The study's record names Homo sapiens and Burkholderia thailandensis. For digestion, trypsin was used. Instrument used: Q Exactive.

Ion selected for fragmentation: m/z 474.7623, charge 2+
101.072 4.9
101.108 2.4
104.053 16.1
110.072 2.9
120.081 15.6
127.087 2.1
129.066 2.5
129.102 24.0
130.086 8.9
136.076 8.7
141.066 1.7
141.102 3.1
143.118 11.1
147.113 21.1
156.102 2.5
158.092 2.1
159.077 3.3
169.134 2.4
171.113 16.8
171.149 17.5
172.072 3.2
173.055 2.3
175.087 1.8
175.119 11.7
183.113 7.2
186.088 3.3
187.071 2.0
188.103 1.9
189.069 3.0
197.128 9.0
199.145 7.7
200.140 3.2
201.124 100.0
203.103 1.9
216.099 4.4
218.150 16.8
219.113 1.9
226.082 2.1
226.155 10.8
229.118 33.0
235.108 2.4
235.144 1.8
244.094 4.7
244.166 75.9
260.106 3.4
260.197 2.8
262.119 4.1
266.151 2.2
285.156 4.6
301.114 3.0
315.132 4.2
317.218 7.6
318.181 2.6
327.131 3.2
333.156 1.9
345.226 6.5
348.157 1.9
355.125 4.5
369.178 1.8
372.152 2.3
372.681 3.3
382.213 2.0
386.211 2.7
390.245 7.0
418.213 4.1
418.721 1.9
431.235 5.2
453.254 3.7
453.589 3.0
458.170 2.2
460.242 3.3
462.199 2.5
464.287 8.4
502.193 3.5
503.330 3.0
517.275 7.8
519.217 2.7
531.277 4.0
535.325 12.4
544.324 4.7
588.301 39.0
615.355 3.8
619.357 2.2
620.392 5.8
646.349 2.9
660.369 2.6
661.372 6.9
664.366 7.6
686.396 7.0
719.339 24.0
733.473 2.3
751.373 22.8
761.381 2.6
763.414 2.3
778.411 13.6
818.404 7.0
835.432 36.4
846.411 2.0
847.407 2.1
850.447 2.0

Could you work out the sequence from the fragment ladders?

The neutral mass is 947.510 Da for the 2+ precursor at m/z 474.7623.

y-ion ladder, read starting at the C-terminus, from H2O plus a proton (19.018):
y1 147.113: +128.095 = K
y2 218.150: +71.037 = A
y3 317.218: +99.068 = V
y4 464.287: +147.069 = F
y5 535.325: +71.038 = A
y6 664.366: +129.041 = E
y7 778.411: +114.045 = N
y8 835.432: +57.021 = G
Last y -> MH+ (whole peptide): 113.09 = L/I

b ladder, read from the N-terminal end, beginning with a proton (1.007):
b2 171.113: +170.106 = a gap consistent with A + V, or G + L/I
b3 285.156: +114.043 = N

Peptide matched to the spectrum: LGNEAFVAK, computed mass 947.508 Da. Caveat: nothing in these steps tells L from I.

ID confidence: confident
Identified fragments: y2-NH3 = 201.124; y8 = 835.432; y1-H2O = 129.102; y1 = 147.113; y2 = 218.150; b2 = 171.113; imm F = 120.081; y7 = 778.411; y5 = 535.325; a2 = 143.118; y1-NH3 = 130.086; y4 = 464.287; y6 = 664.366; y3 = 317.218; y8-NH3 = 818.404; b3 = 285.156; int(NEA) = 315.132; y2-H2O = 200.140; int(GNE) = 301.114; int(AFV) = 318.181; y7-NH3 = 761.381; int(NEAF) = 462.199; imm K = 101.108; int(GNEA) = 372.152; int(EAF) = 348.157